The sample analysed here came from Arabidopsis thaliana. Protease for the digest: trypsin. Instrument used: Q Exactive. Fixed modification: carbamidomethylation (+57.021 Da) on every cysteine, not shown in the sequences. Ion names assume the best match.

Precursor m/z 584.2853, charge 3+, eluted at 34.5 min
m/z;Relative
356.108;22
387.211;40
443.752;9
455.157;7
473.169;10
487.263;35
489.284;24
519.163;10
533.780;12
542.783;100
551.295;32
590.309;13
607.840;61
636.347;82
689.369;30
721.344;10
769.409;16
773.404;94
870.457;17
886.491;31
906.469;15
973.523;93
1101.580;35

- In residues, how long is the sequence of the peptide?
  Number of residues: 14.

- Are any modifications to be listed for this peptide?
  The answer is no.

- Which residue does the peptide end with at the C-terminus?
  The residue is arginine (R).

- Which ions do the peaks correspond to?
  356.108 (b3-H2O); 387.211 (y6++); 443.752 (y7++); 487.263 (y8++); 489.284 (y4); 542.783 (y9-NH3++); 551.295 (y9++); 607.840 (y10++); 636.347 (y5); 689.369 (y11++); 773.404 (y6); 886.491 (y7); 973.523 (y8); 1101.580 (y9)

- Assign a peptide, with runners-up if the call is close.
  1. EDEYLQSLHFNSLR [0.99]

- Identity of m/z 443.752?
  m/z 443.752, ion y7++, the last 7 residues (LHFNSLR), charge 2+.